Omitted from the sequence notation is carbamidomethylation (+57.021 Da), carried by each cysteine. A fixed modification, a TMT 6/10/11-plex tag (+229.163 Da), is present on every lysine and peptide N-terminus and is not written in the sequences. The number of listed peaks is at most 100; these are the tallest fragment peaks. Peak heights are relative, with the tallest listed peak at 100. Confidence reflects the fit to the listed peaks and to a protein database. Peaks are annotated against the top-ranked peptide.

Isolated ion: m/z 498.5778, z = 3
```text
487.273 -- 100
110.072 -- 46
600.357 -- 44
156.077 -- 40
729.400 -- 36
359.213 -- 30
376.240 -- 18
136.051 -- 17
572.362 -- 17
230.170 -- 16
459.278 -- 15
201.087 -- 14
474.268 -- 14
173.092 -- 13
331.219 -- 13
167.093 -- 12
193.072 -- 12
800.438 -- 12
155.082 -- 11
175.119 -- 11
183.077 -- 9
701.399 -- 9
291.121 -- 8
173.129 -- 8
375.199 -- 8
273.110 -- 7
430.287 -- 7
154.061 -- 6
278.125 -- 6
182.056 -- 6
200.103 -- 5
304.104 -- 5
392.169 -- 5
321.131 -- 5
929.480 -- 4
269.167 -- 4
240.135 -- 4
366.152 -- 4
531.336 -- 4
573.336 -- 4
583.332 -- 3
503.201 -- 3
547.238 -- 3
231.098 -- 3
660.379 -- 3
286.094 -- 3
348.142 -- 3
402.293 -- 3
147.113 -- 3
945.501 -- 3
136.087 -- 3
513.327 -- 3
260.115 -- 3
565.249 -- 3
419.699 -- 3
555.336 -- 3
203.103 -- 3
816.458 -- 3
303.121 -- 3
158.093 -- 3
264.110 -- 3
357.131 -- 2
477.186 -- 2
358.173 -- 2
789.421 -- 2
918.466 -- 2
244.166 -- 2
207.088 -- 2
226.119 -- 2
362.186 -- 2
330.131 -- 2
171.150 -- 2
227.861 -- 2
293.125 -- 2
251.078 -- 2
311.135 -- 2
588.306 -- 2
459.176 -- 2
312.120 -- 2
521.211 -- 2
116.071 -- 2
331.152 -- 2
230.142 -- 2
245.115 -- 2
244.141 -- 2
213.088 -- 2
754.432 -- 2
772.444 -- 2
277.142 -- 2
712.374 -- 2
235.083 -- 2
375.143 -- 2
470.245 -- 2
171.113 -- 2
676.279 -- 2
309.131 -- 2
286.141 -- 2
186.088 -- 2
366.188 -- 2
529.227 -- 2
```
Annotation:
y1 +H 156.077
y2 +H(ox) 309.131
y3 +G 366.152
y5 +AQ 565.249
b1 +E 359.213
b2 +Q 487.273
b3 +L 600.357
b4 +E 729.400
b5 +A 800.438
b6 +E 929.480
y2-H2O 291.121
y3-H2O 348.142
y4-NH3 477.186
y6-H2O 676.279
b2-NH3 470.245
b3-NH3 583.332
b4-NH3 712.374
a1 331.219
a2 459.278
a3 572.362
a5 772.444
internal-QG-CO 158.093
internal-EA-CO 173.092
internal-EA-H2O 183.077
internal-QG 186.088
internal-AQ 200.103
internal-EA 201.087
internal-EAE-H2O 312.120
internal-EAE 330.131
imm H 110.072
tag ion 230.170
Candidates, best first: {"EQLEAEAQGH(ox)H": 0.90}
Monoisotopic mass: 1492.7109 Da; Intensity explained: 61%; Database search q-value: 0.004; Protein: ATP synthase subunit d, mitochondrial (ATPsynD, Q24251); Taxon: Drosophila melanogaster; Order not shown by the fragments: A7-Q8

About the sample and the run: The origin of the sample is Drosophila melanogaster. Proteins were proteolysed with trypsin. The experiment used HCD for fragmentation.